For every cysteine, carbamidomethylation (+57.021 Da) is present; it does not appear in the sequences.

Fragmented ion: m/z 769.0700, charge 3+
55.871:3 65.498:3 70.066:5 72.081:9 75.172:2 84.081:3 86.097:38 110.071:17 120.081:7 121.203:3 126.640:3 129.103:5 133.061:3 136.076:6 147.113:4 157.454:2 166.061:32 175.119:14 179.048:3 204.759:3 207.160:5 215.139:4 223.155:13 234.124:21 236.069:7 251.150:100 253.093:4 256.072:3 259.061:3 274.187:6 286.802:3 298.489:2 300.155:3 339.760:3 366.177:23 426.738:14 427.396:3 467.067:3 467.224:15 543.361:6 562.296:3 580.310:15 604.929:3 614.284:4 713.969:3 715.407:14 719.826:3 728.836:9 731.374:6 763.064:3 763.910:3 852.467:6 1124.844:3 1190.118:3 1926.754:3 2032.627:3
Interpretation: IHDTLNSPGYELIHGDVAVVR - secure
Mods: none
Monoisotopic mass: 2304.1862 Da
Error: +0.8 ppm
Matched intensity: 66%
Protein match: Trehalose synthase (CNAG_03113, J9VPC4)
Position in protein: 515-535
Species: Cryptococcus neoformans
Observed mass: 2304.188 Da
Ions assigned: {"70.066": "P immonium", "72.081": "V immonium", "86.097": "L/I immonium", "110.071": "H immonium", "136.076": "Y immonium", "175.119": "y1", "215.139": "int. TL", "223.155": "a2", "251.150": "b2", "253.093": "int. HD", "274.187": "y2", "366.177": "b3", "426.738": "y8 2+", "467.224": "b4", "543.361": "y5", "562.296": "b5-H2O", "580.310": "b5", "614.284": "b11 2+", "715.407": "y7", "731.374": "y20 3+", "763.064": "parent-H2O 3+", "852.467": "y8"}

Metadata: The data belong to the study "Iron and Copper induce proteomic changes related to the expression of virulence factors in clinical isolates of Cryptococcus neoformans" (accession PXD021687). Sample origin: Cryptococcus neoformans VNI. Experimental condition: strain: clinical isolate 2807 (VNI); material: cytoplasmic protein extract of yeast cells; medium: minimal medium. The proteins underwent trypsin digestion. Acquisition was done on Q Exactive HF.